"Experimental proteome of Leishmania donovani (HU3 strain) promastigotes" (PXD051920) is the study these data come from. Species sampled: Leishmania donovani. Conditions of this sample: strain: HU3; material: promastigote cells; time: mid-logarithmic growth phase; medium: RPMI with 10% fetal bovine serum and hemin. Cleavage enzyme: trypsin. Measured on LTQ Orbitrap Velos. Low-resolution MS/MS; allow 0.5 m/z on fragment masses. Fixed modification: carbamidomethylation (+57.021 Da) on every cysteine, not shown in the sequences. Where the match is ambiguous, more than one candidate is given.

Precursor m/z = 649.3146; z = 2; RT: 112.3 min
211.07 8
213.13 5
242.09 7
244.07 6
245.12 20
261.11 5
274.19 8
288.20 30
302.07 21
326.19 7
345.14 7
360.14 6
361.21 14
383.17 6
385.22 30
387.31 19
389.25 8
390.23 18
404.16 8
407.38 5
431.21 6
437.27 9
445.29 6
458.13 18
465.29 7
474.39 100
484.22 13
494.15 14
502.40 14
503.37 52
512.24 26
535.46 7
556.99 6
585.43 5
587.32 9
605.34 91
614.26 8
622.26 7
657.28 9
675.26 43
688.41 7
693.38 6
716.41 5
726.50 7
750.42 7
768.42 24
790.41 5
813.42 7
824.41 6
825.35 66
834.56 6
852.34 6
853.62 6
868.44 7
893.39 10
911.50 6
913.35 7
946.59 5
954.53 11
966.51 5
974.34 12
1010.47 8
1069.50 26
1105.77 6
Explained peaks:
m/z 288.20: y2
m/z 387.31: y3
m/z 474.39: y4
m/z 605.34: y5
m/z 768.42: y6
m/z 825.35: y7
m/z 954.53: y8
m/z 1069.50: y9
m/z 693.38: b6
m/z 824.41: b7
m/z 1010.47: b9
m/z 587.32: y5-H2O
m/z 750.42: y6-H2O
m/z 211.07: b2-H2O
m/z 326.19: b3-H2O
m/z 512.24: b5-H2O
m/z 675.26: b6-H2O
m/z 893.39: b8-H2O
m/z 445.29: a4
Potential peptides: {"EVDEGYMSVIR": 0.99}
PTMs: none; Elemental formula: C55H88N14O20S; Theoretical neutral mass: 1296.6020 Da; Mass error: +9.7 ppm; Explained intensity: 53%; Cleavages seen: 8 of 10; Order not shown by the fragments: E1-V2, I10-R11